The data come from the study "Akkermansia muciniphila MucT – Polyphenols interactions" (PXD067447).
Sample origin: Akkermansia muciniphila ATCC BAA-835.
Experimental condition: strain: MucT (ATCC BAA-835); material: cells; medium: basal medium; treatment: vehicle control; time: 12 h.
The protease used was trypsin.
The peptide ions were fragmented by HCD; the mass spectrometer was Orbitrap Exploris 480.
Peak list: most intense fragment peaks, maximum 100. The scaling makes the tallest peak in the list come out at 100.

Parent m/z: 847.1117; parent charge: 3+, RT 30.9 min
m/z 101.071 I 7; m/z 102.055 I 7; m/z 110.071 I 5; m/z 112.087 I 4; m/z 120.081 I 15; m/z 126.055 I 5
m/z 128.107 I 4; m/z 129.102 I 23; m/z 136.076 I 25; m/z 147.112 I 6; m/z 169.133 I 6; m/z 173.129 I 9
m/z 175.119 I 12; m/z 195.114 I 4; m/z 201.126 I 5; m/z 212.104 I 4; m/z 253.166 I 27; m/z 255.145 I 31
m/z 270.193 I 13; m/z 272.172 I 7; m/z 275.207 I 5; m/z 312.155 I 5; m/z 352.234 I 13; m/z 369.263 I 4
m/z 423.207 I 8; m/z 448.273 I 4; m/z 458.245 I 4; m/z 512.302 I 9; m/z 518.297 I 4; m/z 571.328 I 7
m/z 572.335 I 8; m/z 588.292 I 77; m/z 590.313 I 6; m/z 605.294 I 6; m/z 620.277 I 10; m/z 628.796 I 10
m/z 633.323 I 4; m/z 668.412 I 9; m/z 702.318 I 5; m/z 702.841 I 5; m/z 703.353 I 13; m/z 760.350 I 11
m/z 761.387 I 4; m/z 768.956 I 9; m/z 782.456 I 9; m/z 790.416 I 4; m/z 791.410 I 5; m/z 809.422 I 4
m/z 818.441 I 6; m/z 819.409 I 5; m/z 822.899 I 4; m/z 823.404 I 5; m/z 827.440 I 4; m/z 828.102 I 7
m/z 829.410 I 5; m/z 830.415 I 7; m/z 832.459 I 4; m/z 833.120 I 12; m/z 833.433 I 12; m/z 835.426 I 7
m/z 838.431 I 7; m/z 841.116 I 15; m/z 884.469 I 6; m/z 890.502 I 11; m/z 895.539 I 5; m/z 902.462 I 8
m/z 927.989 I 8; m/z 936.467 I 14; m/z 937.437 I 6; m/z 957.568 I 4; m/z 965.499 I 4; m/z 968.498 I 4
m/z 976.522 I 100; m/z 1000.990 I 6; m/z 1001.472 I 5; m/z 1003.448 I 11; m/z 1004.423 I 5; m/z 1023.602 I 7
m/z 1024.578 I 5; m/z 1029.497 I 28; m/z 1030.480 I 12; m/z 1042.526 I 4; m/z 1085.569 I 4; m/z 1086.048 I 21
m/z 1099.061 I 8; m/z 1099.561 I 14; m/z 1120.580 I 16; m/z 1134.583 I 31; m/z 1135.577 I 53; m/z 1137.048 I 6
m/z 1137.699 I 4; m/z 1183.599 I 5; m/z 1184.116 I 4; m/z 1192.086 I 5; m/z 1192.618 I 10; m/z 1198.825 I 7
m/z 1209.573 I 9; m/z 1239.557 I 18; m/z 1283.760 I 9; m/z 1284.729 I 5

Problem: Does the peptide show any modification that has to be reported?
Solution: No modification to report.

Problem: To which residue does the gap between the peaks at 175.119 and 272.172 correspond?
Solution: Taking the difference yields 97.053, in agreement with proline (P), residue mass 97.053.

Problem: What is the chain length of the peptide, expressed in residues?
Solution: The peptide has 24 residues.

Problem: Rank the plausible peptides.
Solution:
- LRVIGENIQLFPRGGEGDMGGAPR, probability 99%

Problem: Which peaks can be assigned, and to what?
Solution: y1 175.119, y2 272.172, y6 588.292, y8 760.350, y13²⁺ 628.796, y16²⁺ 822.899, y18²⁺ 936.467, y19²⁺ 1000.990, y20²⁺ 1029.497, y21²⁺ 1086.048, y22²⁺ 1135.577, y23³⁺ 809.422, b2 270.193, b3 369.263, b6 668.412, b7 782.456, b8 895.539, b8²⁺ 448.273, b9 1023.602, b9²⁺ 512.302, b11 1283.760, b13²⁺ 768.956, b16²⁺ 890.502, b18²⁺ 976.522, b21²⁺ 1099.061, b22²⁺ 1134.583, y2-NH3 255.145, y13-NH3 1239.557, y13-NH3²⁺ 620.277, b2-NH3 253.166, b3-NH3 352.234, prec-H2O³⁺ 841.116, imm(Q) 101.071, imm(E) 102.055, imm(R-NH3) 112.087, imm(F) 120.081, y16²⁺+i 823.404, b21²⁺+i 1099.561